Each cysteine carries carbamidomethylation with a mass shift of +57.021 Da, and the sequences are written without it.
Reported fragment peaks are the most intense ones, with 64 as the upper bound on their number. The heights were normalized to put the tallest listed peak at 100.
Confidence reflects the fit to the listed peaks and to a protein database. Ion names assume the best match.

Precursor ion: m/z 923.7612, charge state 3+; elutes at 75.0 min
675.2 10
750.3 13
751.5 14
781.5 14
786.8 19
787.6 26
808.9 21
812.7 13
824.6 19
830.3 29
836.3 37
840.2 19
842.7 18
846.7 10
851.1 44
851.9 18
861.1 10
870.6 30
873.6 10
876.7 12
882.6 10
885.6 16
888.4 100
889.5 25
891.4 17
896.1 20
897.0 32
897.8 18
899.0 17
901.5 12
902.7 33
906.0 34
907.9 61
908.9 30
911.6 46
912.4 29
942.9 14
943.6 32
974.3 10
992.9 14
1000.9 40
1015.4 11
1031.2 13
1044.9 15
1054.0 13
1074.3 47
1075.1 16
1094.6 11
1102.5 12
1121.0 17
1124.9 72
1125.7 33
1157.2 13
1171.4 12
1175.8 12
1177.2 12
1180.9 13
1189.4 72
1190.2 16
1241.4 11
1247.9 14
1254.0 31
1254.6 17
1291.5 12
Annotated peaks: y13++ (751.5), y14++ (786.8), y16++ (907.9), y17++ (943.6), y18++ (1000.9), y19++ (1074.3), y20++ (1124.9), y21++ (1189.4), y22++ (1254.0), b15++ (870.6)
Best hit: DFEETM(ox)DALQ(deam)ADIDQLEAEKAELK (prob. 60%) / DFEETM(ox)DALQADIDQ(deam)LEAEKAELK (prob. 15%)

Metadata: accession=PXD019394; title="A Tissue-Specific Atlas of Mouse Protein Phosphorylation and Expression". Material from Mus musculus was analysed. The sample: run type: fraction series; material: brain; extract: whole proteome, in-gel tryptic digest; fraction: 4. Peptides were produced with trypsin as the protease. Setup: LTQ Orbitrap, CID. The fragment scans are low resolution (about ±0.5 m/z).